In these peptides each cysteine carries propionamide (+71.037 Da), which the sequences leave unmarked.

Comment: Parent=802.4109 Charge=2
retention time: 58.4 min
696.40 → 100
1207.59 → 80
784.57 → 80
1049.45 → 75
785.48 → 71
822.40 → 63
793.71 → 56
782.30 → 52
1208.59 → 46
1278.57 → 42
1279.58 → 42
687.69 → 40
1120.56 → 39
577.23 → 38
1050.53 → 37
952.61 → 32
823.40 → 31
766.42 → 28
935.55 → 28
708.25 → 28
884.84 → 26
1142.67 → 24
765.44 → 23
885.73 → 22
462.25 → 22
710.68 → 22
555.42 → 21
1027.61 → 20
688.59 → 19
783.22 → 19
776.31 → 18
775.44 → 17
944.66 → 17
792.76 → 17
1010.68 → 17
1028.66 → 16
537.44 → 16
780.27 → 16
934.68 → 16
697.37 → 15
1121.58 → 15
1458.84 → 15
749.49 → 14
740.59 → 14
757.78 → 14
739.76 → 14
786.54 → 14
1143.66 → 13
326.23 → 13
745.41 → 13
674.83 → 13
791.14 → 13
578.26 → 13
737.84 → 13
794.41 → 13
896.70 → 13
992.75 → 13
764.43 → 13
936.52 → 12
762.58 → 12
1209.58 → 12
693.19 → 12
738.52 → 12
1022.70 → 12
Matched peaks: 462.25 = y3 +WEK; 577.23 = y4 +D; 708.25 = y5 +M; 822.40 = y6 +N; 935.55 = y7 +L; 1049.45 = y8 +N; 1120.56 = y9 +A; 1207.59 = y10 +S; 1278.57 = y11 +A; 696.40 = y12^2 +I; 326.23 = b3 +VLI; 555.42 = b6 +ASA; 1027.61 = b10; 1142.67 = b11 +D; 537.44 = b6-18; 764.43 = b8-18; 765.44 = b8-17; 793.71 = precursor-18^2; 578.26 = y4 iso1; 823.40 = y6 iso1; 936.52 = y7 iso1; 1028.66 = b10 iso1; 1050.53 = y8 iso1; 1121.58 = y9 iso1; 1143.66 = b11 iso1; 1208.59 = y10 iso1; 1279.58 = y11 iso1
Rank 1: VLIASANLNMDWEK, probability 99%
Mods: none; Monoisotopic mass: 1602.8076 Da; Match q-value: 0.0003

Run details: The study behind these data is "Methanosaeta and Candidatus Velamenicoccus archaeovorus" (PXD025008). Experimental condition: run type: fraction series; organism: Methanosaeta and Candidatus Velamenicoccus archaeovorus (enrichment culture); material: cells; medium: methanogenic medium with limonene as carbon source; fraction: gel slice 02. The proteins underwent trypsin digestion. Spectra from LTQ Orbitrap Velos, fragmentation method CID. Expect fragment mass errors of up to 0.5 m/z.